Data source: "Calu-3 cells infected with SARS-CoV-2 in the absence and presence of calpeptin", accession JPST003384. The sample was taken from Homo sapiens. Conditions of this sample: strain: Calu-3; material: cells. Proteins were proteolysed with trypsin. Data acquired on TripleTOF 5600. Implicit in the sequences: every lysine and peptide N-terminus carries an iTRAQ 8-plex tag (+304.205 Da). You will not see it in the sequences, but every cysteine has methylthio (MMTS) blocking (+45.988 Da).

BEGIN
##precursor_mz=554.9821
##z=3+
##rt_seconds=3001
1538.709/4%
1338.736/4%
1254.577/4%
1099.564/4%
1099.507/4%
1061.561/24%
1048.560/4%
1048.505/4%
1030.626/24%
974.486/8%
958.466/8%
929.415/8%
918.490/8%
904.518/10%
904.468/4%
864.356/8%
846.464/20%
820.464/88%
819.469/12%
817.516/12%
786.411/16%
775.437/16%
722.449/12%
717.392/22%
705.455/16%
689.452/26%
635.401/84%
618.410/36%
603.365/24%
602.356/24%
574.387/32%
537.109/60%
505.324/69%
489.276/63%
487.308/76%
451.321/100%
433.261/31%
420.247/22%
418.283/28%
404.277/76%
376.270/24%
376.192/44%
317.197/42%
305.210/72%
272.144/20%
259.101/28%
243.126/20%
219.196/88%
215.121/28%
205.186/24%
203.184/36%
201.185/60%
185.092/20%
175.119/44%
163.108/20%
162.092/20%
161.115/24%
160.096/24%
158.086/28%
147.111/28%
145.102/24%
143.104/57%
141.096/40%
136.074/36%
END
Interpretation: LSLAQEDLISNR - confident
Share of listed intensity explained: 23%
Backbone bonds with an ion: 9 of 11
Precursor neutral mass: 1661.924 Da
Order not shown by the fragments: L1-S2, S10-N11
Identified fragments: y1 (175.12); cleaved tag (305.21); y3 (376.19); y4 (489.28); b2 (505.32); y5 (602.36); b3 (618.41); b4 (689.45); y6 (717.39); b5 (817.52); y8 (974.49); b7 (1061.56)